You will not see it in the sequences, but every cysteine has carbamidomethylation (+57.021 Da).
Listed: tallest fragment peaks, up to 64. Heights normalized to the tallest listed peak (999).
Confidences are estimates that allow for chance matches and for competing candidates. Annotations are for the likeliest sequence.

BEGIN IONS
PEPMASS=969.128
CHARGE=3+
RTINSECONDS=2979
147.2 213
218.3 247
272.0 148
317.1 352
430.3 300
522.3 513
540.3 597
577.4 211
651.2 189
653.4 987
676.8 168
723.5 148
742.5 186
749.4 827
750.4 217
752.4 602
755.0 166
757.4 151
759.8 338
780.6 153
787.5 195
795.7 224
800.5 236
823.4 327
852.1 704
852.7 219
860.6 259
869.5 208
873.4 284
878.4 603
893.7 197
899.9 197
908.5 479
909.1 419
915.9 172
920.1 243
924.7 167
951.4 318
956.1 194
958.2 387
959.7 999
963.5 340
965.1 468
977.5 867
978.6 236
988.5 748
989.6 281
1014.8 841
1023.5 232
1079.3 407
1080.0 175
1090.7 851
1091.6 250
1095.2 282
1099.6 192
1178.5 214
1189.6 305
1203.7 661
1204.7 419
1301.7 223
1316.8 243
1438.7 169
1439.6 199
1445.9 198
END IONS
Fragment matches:
y1	147.2
y2	218.3
y7	577.4
y9	749.4
y10	878.4
y11	977.5
y12	1090.7
y13	1203.7
y14	1316.8
y15	1445.9
y15^2+	723.5
y19^2+	959.7
y21^2+	1095.2
y24^3+	869.5
b7	873.4
b8	988.5
b11^2+	651.2
b13^2+	795.7
b14^2+	852.1
b15^2+	908.5
b16^2+	965.1
b17^2+	1014.8
b17^3+	676.8
b18^2+	1079.3
b16-H2O^2+	956.1
parent-H2O^3+	963.5
y9 13C	750.4
y11 13C	978.6
b8 13C	989.6
y12 13C	1091.6
y13 13C	1204.7
Match: LADCQERDPSKCELLLVEGDSAGGSAK
Estimated probability: 99%
Other possibilities: none in contention
Mods: only the fixed ones
Elemental formula: C118H197N35O46S2
Calculated mass: 2904.3593 Da
Intensity explained: 58%
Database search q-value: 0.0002
Taxon: Methylorubrum extorquens
Observed mass: 2904.362 Da

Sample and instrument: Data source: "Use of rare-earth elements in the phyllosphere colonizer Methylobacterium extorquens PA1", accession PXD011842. organism=Methylorubrum extorquens PA1. Proteins were subjected to digestion with trypsin. Instrument: Orbitrap Fusion; fragmentation: HCD. The fragment scans are low resolution (about ±0.5 m/z).